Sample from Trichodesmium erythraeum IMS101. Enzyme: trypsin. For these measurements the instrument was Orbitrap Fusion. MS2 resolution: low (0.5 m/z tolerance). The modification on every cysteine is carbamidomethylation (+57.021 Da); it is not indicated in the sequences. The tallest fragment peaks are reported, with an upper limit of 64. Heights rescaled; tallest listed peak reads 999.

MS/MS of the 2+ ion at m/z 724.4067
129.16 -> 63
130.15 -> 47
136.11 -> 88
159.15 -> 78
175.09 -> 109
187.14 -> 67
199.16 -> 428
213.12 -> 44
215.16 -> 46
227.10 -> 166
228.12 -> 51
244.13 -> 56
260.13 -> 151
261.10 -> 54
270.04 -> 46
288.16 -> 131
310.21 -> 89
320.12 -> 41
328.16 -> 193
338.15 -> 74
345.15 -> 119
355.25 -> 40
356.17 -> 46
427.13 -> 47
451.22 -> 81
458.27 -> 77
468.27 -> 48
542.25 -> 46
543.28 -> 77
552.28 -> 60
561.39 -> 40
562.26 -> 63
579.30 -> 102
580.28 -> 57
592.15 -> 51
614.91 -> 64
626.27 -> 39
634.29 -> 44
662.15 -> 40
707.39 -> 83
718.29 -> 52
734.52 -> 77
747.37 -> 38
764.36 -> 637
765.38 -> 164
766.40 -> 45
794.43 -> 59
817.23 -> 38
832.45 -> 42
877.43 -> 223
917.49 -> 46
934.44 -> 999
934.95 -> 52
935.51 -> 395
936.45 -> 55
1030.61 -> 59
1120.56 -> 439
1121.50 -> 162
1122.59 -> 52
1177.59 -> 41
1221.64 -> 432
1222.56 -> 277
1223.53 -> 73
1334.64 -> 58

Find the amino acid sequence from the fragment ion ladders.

At charge 2+, a precursor m/z of 724.4067 gives a neutral mass of 1446.799 Da.

y series | from C-terminus | start H2O + H+ (19.018):
y1 175.09: +156.07 = R
y2 338.15: +163.06 = Y
y3 451.22: +113.07 = L/I
y4 579.30: +128.08 = K/Q
y5 707.39: +128.09 = K/Q
y6 764.36: +56.97 = G
y7 877.43: +113.07 = L/I
y8 934.44: +57.01 = G
y9 1120.56: +186.12 = W
y10 1221.64: +101.08 = T
y11 1334.64: +113.00 = L/I
Intact peptide (MH+) less the final y ion: 113.17 = L/I

With a proton (1.007) as the starting point, the b ladder from the N-terminus reads:
b2 227.10: +226.09 = possibly E + P, or L/I + L/I (order not shown)
b3 328.16: +101.06 = T

The match is the peptide IITWGIGQQIYR. Its calculated mass is 1446.798 Da. Note that the steps do not separate L from I or K from Q.

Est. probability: 99%
Explained peaks:
175.09 y1
338.15 y2
451.22 y3
579.30 y4
707.39 y5
764.36 y6
877.43 y7
934.44 y8
1120.56 y9
1221.64 y10
1334.64 y11
227.10 b2
328.16 b3
320.12 y2-H2O
562.26 y4-NH3
747.37 y6-NH3
917.49 y8-NH3
310.21 b3-H2O
199.16 a2
543.28 a5
136.11 imm Y
159.15 imm W
765.38 y6 13C
1121.50 y9 13C
1222.56 y10 13C